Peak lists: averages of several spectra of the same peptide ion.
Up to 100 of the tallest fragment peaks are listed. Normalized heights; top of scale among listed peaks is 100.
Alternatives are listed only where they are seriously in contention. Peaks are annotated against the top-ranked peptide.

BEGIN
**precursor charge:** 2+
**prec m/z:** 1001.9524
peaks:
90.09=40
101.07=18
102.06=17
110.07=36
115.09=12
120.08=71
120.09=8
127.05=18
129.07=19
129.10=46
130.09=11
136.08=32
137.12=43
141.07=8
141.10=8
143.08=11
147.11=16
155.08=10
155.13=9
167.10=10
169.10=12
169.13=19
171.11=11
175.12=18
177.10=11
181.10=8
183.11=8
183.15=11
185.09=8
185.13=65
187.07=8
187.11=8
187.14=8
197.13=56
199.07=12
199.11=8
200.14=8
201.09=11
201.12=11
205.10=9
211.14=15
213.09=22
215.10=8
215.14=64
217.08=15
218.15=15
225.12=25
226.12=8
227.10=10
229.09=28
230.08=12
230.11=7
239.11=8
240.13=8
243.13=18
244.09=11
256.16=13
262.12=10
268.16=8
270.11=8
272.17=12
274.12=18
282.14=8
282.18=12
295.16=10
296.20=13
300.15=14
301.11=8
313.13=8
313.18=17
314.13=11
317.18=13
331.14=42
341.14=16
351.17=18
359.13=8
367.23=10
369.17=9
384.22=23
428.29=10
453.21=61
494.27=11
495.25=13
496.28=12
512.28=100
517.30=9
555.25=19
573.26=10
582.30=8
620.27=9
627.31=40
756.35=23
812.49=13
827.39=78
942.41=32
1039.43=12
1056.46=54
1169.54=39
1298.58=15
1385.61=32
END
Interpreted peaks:
y1+ +R(+10.01): 185.13
y2+ +Q: 313.18
y3+ +A: 384.22
y4+ +Q: 512.28
y5+ +D: 627.31
y6+ +E: 756.35
y7+ +A: 827.39
y8+ +D: 942.41
y9+ +N: 1056.46
y10+ +L: 1169.54
y11+ +E: 1298.58
y12+ +S: 1385.61
b2+ +EI: 243.13
b3+ +G: 300.15
y4-H2O+: 494.27
y4-NH3+: 495.25
y9-NH3+: 1039.43
b2-H2O+: 225.12
b3-H2O+: 282.14
b5-H2O+: 453.21
a1+: 102.06
a2+: 215.14
IG internal: 171.11
GF-CO internal: 177.10
DA internal: 187.07
SE-H2O internal: 199.07
AE internal: 201.09
GF internal: 205.10
SE internal: 217.08
GNG internal: 229.09
ND internal: 230.08
DQ internal: 244.09
NDA internal: 301.11
imm Q: 101.07
imm F: 120.08
Likeliest peptide: EIGNGFSELNDAEDQAQR(+10.01) 0.99
Molecular formula: C75[13C]6H125N21[15N]4O34
Cleavages seen: 14 of 17
From protein: Lysine--tRNA ligase (lysS, P0A8N3)
Protein's organism: Escherichia coli
Residues whose order the peaks leave open: E1-I2, N4-F6

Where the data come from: Sample origin: Escherichia coli. Fragmentation: HCD.